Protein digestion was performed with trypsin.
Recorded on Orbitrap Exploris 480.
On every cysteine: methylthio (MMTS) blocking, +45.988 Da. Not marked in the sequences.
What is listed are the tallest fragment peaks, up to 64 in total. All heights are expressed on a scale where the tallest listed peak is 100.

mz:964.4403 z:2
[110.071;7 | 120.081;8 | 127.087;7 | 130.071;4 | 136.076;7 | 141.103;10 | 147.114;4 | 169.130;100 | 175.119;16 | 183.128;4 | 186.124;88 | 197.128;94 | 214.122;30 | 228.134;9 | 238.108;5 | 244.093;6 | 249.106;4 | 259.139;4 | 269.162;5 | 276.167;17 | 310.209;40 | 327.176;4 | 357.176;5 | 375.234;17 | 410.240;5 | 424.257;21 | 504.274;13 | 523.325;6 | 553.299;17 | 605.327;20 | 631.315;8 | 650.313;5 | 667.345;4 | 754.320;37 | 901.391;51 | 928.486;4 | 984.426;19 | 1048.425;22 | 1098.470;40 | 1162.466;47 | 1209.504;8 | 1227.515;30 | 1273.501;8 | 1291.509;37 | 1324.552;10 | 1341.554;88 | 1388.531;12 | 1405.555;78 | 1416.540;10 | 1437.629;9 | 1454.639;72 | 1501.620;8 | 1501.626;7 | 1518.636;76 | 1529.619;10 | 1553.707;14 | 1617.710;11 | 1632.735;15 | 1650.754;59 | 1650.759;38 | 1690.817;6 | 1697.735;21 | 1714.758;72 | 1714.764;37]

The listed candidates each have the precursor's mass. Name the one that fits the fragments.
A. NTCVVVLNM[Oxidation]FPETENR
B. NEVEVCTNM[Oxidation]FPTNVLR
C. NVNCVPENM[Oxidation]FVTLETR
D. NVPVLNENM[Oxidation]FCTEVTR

Selected: D, NVPVLNENM[Oxidation]FCTEVTR.

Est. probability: 99%
Matched peaks:
120.08 immonium F
175.12 y1
186.12 a2
197.13 internal-VP
214.12 b2
228.13 internal-LN
244.09 internal-NE
259.14 y2-17
276.17 y2
357.18 internal-LNE
375.23 y3
410.24 b4
424.26 internal-PVLN
504.27 y4
523.33 b5
553.30 internal-PVLNE
605.33 y5
667.35 internal-PVLNEN
754.32 y6
901.39 y7
984.43 y8-64
1048.43 y8
1098.47 y9-64
1162.47 y9
1227.52 y10-64
1273.50 y10-18
1291.51 y10
1341.55 y11-64
1388.53 y11-17
1405.56 y11
1454.64 y12-64
1501.62 y12-17
1518.64 y12
1553.71 y13-64
1617.71 y13
1650.76 y14-64
1697.74 y14-17
1714.76 y14